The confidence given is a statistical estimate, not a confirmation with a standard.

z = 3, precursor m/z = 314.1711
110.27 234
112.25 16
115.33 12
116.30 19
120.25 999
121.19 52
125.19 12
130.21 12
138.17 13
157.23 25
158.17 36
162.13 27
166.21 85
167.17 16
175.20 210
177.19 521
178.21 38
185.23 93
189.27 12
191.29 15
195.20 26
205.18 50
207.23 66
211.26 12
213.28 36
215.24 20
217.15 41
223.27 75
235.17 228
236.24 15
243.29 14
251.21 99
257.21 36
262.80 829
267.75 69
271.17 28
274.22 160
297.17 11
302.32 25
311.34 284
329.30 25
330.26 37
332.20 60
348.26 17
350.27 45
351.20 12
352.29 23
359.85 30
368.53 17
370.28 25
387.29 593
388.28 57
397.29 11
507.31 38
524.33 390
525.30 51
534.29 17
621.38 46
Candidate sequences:
1. GFDPHLVR (99%)
PTMs: none | Elemental formula: C43H65N13O11 | Mass error: -1.3 ppm | Explained intensity: 75% | Bonds covered: 6 of 7 | Observed mass: 939.491 Da | Order not shown by the fragments: G1-F2
Fragment matches: 110.27 imm(H), 120.25 imm(F), 175.20 y_1, 177.19 a_2, 205.18 b_2, 257.21 y_2-NH3, 262.80 y_4²⁺, 274.22 y_2, 311.34 y_5²⁺, 370.28 y_3-NH3, 387.29 y_3, 388.28 y_3 iso1, 507.31 y_4-NH3, 524.33 y_4, 525.30 y_4 iso1, 621.38 y_5

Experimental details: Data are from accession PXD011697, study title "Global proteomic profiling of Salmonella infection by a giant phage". The origin of the sample is Salmonella phage SPN3US. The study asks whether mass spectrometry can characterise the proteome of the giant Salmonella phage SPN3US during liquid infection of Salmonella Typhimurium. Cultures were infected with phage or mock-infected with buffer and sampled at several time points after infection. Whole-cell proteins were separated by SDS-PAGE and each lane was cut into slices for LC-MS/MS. enzyme=trypsin. Instrument used: Orbitrap Fusion Lumos. Fragments were measured at unit resolution, so match them within 0.5 m/z.